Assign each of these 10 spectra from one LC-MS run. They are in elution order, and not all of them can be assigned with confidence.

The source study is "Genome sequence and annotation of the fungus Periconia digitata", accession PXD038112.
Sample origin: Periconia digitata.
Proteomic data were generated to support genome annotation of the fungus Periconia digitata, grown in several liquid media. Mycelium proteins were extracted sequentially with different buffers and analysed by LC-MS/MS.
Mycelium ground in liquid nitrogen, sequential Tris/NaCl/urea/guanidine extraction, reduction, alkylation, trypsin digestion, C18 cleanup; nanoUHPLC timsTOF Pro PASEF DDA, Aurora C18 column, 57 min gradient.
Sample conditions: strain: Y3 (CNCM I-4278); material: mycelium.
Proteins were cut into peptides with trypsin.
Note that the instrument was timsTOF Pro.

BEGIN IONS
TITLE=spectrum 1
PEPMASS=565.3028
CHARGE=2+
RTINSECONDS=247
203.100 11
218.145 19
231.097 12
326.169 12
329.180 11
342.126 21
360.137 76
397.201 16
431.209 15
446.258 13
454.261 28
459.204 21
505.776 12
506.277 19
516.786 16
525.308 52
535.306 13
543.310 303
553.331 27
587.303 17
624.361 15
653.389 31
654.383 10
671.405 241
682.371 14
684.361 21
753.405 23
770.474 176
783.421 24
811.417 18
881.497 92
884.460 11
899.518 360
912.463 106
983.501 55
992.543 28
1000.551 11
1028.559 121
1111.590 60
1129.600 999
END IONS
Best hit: TEEVKPVEAK (fairly confident)
Modified residues: none
Mass error: -10.3 ppm
Matched intensity: 91%
Observed mass: 1128.591 Da
Residues the ladder does not order: none
Marked peaks:
| m/z | ion |
|---|---|
| 446.258 | y4 |
| 543.310 | y5 |
| 671.405 | y6 |
| 770.474 | y7 |
| 899.518 | y8 |
| 1028.559 | y9 |
| 231.097 | b2 |
| 360.137 | b3 |
| 459.204 | b4 |
| 587.303 | b5 |
| 684.361 | b6 |
| 783.421 | b7 |
| 912.463 | b8 |
| 983.501 | b9 |
| 329.180 | y3-H2O |
| 525.308 | y5-H2O |
| 653.389 | y6-H2O |
| 654.383 | y6-NH3 |
| 881.497 | y8-H2O |
| 505.776 | y9-H2O^2 |
| 506.277 | y9-NH3^2 |
| 342.126 | b3-H2O |
| 203.100 | a2 |
| 431.209 | a4 |
| 1129.600 | parent |
| 326.169 | int PVE |
| 454.261 | int EVKP |

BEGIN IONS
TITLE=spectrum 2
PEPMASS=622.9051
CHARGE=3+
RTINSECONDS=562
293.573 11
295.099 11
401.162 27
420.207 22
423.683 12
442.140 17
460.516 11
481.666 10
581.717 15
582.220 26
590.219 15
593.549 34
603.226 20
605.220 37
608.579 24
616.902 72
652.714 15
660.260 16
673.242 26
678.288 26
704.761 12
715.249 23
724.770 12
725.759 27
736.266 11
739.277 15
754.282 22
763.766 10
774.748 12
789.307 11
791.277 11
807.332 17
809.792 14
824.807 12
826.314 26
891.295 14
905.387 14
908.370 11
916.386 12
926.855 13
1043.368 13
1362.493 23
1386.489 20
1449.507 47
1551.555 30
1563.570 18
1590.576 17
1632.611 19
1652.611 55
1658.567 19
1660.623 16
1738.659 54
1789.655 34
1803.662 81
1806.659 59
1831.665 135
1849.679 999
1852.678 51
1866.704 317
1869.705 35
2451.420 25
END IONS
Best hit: not identified
Observed mass: 1865.693 Da

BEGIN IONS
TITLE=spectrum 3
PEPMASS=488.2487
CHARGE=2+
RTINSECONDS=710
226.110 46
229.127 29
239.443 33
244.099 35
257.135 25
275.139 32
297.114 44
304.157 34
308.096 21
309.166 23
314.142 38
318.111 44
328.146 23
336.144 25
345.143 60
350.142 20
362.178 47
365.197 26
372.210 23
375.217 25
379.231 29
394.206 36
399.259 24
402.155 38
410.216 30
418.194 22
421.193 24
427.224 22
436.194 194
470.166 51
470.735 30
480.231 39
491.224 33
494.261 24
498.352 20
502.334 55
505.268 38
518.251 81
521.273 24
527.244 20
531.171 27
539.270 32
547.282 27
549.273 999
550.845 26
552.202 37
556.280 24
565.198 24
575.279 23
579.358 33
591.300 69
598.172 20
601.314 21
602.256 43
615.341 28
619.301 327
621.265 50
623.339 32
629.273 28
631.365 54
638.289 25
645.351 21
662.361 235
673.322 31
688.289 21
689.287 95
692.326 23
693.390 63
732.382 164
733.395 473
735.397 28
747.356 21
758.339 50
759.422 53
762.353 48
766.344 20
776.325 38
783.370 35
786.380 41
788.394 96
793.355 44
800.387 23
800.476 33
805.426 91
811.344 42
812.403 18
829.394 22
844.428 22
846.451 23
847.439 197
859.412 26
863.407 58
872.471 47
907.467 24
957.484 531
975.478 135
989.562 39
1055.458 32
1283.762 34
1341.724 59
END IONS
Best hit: QNAILTC[Carbamidomethyl]R (leaning)
Observed mass: 974.483 Da
Marked peaks:
| m/z | ion |
|---|---|
| 436.194 | y3 |
| 549.273 | y4 |
| 275.139 | y4^2 |
| 662.361 | y5 |
| 733.395 | y6 |
| 847.439 | y7 |
| 314.142 | b3 |
| 427.224 | b4 |
| 297.114 | b3-NH3 |
| 623.339 | b6-H2O |
| 783.370 | b7-H2O |
| 399.259 | int AILT |

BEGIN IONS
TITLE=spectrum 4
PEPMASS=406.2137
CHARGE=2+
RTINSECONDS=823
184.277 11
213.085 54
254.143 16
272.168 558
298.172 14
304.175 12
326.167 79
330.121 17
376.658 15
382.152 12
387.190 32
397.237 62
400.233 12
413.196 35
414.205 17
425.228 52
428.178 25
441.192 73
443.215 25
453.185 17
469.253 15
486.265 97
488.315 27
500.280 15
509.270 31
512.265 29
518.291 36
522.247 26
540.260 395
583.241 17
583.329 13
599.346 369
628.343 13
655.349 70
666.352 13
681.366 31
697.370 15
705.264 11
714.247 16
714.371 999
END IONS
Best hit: PDIVDPR (leaning)
Observed mass: 810.413 Da
Marked peaks:
| m/z | ion |
|---|---|
| 272.168 | y2 |
| 387.190 | y3 |
| 486.265 | y4 |
| 599.346 | y5 |
| 714.371 | y6 |
| 213.085 | b2 |
| 326.167 | b3 |
| 540.260 | b5 |
| 522.247 | b5-H2O |
| 298.172 | a3 |
| 512.265 | a5 |

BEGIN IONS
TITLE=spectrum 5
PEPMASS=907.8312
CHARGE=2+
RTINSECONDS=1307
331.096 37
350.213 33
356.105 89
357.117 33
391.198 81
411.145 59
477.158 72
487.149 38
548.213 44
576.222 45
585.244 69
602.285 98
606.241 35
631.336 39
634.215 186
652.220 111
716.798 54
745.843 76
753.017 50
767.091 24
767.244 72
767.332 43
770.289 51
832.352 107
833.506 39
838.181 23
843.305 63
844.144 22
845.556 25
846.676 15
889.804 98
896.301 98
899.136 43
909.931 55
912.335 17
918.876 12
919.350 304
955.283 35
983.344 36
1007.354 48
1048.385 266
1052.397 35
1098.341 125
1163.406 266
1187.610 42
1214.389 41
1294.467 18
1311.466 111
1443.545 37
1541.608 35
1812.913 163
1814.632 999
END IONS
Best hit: EEDMFDESDDPDNEK (fairly confident)
Modified residues: none
Mass error: +0.3 ppm
Matched intensity: 62%
Observed mass: 1813.648 Da
Residues the ladder does not order: E2-F5, P11-K15
Marked peaks:
| m/z | ion |
|---|---|
| 602.285 | y5 |
| 919.350 | y8 |
| 1048.385 | y9 |
| 1163.406 | y10 |
| 843.305 | y14^2 |
| 652.220 | b5 |
| 767.244 | b6 |
| 896.301 | b7 |
| 983.344 | b8 |
| 1098.341 | b9 |
| 585.244 | y5-NH3 |
| 770.289 | y13-NH3^2 |
| 356.105 | b3-H2O |
| 487.149 | b4-H2O |
| 634.215 | b5-H2O |
| 1814.632 | parent |

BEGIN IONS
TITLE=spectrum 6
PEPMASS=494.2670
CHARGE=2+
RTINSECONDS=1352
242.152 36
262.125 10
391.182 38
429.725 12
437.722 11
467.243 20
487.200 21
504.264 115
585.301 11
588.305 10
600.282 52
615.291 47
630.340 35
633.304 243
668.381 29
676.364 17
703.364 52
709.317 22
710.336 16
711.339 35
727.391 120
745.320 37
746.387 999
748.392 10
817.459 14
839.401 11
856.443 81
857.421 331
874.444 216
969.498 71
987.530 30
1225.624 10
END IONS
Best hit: LQLLEDEK (leaning)
Observed mass: 986.519 Da
Marked peaks:
| m/z | ion |
|---|---|
| 391.182 | y3 |
| 633.304 | y5 |
| 746.387 | y6 |
| 874.444 | y7 |
| 437.722 | y7^2 |
| 242.152 | b2 |
| 615.291 | y5-H2O |
| 856.443 | y7-H2O |
| 857.421 | y7-NH3 |
| 987.530 | parent |
| 487.200 | int LEDE |

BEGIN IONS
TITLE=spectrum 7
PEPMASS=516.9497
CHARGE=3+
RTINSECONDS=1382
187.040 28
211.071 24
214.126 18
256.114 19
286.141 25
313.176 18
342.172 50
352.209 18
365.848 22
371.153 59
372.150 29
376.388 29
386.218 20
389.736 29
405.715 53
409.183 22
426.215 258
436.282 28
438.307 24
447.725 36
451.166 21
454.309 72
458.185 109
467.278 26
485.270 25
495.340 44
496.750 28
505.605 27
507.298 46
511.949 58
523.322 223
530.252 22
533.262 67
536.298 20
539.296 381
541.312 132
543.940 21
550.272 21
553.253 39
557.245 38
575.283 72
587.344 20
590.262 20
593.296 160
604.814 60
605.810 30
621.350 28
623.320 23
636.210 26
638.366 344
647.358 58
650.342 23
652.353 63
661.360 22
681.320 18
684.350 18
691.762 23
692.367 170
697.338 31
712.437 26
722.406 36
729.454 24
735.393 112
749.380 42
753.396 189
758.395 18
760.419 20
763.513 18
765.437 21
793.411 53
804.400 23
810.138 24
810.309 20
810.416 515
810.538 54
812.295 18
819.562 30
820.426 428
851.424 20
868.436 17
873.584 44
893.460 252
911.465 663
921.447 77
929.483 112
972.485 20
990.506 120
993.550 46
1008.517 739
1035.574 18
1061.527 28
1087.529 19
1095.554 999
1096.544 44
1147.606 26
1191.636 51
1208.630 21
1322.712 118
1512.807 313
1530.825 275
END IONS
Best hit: no reliable match
Observed mass: 1547.827 Da

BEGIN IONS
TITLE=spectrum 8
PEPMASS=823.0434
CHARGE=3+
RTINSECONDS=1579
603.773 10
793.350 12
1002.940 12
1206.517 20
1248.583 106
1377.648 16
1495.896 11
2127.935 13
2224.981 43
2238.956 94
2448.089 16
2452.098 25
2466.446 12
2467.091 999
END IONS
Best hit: unknown
Observed mass: 2466.108 Da

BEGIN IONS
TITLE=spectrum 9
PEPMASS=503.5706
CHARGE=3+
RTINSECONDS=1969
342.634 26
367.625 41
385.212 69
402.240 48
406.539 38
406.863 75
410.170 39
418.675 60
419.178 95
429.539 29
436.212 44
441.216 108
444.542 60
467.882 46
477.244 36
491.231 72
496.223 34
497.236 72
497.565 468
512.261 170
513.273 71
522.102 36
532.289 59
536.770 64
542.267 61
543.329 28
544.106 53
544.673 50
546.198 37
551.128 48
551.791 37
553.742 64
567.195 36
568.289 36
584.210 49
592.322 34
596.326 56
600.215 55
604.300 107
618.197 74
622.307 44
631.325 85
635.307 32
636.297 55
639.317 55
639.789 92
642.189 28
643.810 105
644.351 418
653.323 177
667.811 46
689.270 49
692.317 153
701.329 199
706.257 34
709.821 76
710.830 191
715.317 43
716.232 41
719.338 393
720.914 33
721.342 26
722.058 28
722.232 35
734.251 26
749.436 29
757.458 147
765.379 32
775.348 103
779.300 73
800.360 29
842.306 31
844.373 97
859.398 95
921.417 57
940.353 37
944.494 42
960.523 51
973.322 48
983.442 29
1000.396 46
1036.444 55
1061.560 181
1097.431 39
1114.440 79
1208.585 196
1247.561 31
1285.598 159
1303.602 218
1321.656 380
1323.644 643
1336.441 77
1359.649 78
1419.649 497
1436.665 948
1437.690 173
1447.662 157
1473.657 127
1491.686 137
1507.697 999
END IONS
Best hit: unknown
Observed mass: 1507.690 Da

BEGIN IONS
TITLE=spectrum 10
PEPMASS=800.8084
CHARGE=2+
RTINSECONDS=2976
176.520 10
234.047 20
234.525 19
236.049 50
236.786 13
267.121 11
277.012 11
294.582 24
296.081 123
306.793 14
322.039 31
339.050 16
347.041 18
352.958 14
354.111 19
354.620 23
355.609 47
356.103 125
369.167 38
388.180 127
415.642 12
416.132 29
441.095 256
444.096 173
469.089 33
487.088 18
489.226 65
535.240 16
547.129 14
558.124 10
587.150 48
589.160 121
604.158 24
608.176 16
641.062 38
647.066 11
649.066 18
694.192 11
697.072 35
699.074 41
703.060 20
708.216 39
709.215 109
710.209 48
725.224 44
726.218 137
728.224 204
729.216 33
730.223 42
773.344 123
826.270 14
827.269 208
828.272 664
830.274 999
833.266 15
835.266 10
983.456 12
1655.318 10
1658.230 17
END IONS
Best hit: none found
Observed mass: 1599.602 Da